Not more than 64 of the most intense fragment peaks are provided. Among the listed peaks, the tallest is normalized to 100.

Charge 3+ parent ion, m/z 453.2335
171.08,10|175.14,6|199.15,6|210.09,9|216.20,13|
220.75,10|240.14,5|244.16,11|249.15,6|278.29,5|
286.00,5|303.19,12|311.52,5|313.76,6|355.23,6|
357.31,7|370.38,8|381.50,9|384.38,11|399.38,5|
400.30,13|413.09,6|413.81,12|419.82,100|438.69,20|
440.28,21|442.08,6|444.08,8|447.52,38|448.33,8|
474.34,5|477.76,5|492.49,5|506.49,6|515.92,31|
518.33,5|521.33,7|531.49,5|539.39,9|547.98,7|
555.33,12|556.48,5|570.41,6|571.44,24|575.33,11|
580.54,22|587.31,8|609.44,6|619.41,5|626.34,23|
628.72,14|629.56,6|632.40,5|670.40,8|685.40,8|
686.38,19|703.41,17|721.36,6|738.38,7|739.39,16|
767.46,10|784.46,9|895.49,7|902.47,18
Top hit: TPEKYIADHGAR
Assignment confidence: 99%
Competing matches: none
PTMs: none
Error: +0.0 ppm
Share of listed intensity explained: 53%
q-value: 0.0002
Measured neutral mass: 1356.679 Da
Residues the ladder does not order: G10-A11
Marked peaks: 175.14: y1; 303.19: y3; 440.28: y4; 220.75: y4²⁺; 555.33: y5; 278.29: y5²⁺; 626.34: y6; 313.76: y6²⁺; 739.39: y7; 370.38: y7²⁺; 902.47: y8; 515.92: y9²⁺; 580.54: y10²⁺; 628.72: y11²⁺; 419.82: y11³⁺; 199.15: b2; 619.41: b5; 721.36: y7-H2O; 571.44: y10-H2O²⁺; 171.08: a2; 447.52: precursor-H2O³⁺; 556.48: y5 iso1

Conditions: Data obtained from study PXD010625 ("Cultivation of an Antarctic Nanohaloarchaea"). Conditions of this sample: run type: fraction series; organism: Candidatus Nanohaloarchaeum antarcticus with Halorubrum lacusprofundi (enrichment co-culture); material: cells (whole cell protein extract); extract: SDS-PAGE gel slice, in-gel trypsin digest; fraction: gel slice 95-175 kDa. Enzyme used for proteolysis: trypsin. For these measurements the instrument was Orbitrap Fusion Lumos. MS2 resolution: low (0.5 m/z tolerance).